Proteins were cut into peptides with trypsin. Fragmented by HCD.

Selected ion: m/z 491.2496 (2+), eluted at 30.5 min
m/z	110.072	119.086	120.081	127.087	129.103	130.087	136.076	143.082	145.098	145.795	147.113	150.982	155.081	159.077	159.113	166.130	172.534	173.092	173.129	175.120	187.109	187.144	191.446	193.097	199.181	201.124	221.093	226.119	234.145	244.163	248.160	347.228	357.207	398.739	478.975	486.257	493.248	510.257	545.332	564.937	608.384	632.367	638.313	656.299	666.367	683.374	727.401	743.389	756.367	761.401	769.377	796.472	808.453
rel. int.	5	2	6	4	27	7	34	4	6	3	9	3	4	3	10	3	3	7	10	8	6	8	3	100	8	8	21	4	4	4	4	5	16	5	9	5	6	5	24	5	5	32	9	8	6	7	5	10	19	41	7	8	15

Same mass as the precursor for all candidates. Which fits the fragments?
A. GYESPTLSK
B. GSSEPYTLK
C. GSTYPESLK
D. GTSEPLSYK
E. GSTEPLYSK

A, peptide GYESPTLSK. b and y ions matched to peaks: 7 for A, 1 for B, 2 for C, 2 for D and 2 for E.

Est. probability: 99%
What each peak is: a2 at 193.10 | y7 at 761.40 | Imm-Y at 136.08 | y6 at 632.37 | y1-H2O at 129.10 | y5 at 545.33 | b2 at 221.09 | internal-LS-CO at 173.13 | y7-H2O at 743.39 | y1 at 147.11 | internal-LS at 201.12 | y1-NH3 at 130.09 | y3 at 347.23 | y2 at 234.15